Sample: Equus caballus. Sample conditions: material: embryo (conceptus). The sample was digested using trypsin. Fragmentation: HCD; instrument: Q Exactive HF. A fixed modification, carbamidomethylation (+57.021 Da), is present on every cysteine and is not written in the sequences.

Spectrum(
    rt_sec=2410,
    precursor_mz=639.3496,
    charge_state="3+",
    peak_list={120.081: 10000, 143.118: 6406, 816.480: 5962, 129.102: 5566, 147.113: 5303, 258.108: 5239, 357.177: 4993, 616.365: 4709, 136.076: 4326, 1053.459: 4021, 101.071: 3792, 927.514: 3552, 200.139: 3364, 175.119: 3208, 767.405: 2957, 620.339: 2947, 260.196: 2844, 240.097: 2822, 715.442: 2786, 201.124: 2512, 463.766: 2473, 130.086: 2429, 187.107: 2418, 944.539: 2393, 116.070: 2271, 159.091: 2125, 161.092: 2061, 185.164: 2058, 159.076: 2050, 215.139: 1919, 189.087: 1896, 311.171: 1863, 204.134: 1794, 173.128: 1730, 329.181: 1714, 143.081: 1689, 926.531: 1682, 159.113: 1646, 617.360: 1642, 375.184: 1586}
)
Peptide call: STSVIEQGGIQTVDQLIK
Estimated probability: 90%
Formula: C82H142N22O30 | Calculated mass: 1915.0262 Da | Matched intensity: 47% | Bonds covered: 7 of 17 | Source protein: Programmed cell death 6-interacting protein (PDCD6IP, A0A3Q2HWB5) | Residues: 421-438 | Protein's organism: Equus caballus
Ion assignments: [(147.113, "y1"), (260.196, "y2"), (616.365, "y5"), (816.480, "y7"), (944.539, "y8"), (189.087, "b2"), (375.184, "b4"), (129.102, "y1-H2O"), (130.086, "y1-NH3"), (926.531, "y8-H2O"), (927.514, "y8-NH3"), (463.766, "y8-H2O 2+"), (258.108, "b3-H2O"), (357.177, "b4-H2O"), (161.092, "a2"), (311.171, "internal-QTV-H2O"), (329.181, "internal-QTV"), (101.071, "imm(Q)")]